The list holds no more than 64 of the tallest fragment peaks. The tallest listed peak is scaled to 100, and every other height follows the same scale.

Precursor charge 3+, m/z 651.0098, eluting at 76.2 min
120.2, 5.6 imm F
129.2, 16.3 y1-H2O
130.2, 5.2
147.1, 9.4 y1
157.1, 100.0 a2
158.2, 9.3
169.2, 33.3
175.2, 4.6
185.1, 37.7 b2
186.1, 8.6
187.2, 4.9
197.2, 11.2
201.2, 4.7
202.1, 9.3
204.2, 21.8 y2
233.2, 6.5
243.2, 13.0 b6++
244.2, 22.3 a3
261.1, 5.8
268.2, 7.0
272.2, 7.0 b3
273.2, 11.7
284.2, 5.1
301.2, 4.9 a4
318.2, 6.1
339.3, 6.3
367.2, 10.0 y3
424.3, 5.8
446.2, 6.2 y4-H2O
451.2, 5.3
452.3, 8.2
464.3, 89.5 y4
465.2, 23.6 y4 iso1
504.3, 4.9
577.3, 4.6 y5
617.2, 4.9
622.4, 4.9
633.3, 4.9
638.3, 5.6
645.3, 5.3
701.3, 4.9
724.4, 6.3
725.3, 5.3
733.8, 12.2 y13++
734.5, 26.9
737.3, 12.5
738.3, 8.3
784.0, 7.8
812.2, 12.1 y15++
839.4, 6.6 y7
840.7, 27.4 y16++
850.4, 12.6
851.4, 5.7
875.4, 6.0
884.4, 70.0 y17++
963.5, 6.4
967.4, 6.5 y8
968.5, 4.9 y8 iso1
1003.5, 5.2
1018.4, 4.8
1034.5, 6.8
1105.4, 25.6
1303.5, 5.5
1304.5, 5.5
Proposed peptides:
1) ALSGGVGAEELKDFIPYGK (confidence 99%)
Mods: none; Formula: C89H139N21O28; Theoretical neutral mass: 1950.0098 Da; Precursor error: -1.2 ppm; Matched intensity: 60%; Residues the ladder does not order: A1-L2, G5-V6, G7-L11, D13-F14

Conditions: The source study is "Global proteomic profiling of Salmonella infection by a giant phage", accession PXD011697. This one is from Salmonella phage SPN3US. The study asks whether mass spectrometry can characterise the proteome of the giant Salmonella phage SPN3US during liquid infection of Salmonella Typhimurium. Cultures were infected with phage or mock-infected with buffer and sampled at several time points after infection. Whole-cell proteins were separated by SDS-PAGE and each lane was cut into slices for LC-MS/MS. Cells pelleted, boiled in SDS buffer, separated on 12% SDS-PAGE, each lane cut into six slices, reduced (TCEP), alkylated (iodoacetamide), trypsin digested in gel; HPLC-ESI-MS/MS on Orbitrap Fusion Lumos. Conditions of this sample: material: cells; medium: M9CA medium with glucose. The protease used was trypsin. Note that the instrument was Orbitrap Fusion Lumos. Fragments were measured at unit resolution, so match them within 0.5 m/z.